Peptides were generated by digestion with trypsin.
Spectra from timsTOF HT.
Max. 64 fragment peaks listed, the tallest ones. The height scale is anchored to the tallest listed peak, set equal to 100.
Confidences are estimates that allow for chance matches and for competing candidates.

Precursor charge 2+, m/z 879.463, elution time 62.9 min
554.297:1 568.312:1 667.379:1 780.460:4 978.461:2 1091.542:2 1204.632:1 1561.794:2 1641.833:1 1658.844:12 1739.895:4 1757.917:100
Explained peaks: 978.461 = y9 | 1091.542 = y10 | 1204.632 = y11 | 1561.794 = y15 | 1658.844 = y16 | 554.297 = b6 | 667.379 = b7 | 780.460 = b8 | 1641.833 = y16-NH3 | 1757.917 = p | 568.312 = internal PQGTAL
Assignment: VPQGTALIVNDMSSTPK
Chance of being right: 90%
Molecular formula: C75H128N20O26S; Monoisotopic mass: 1756.9029 Da; Backbone bonds with an ion: 5 of 16; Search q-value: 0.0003; Precursor neutral mass: 1756.911 Da; Order not shown by the fragments: Q3-A6, V9-K17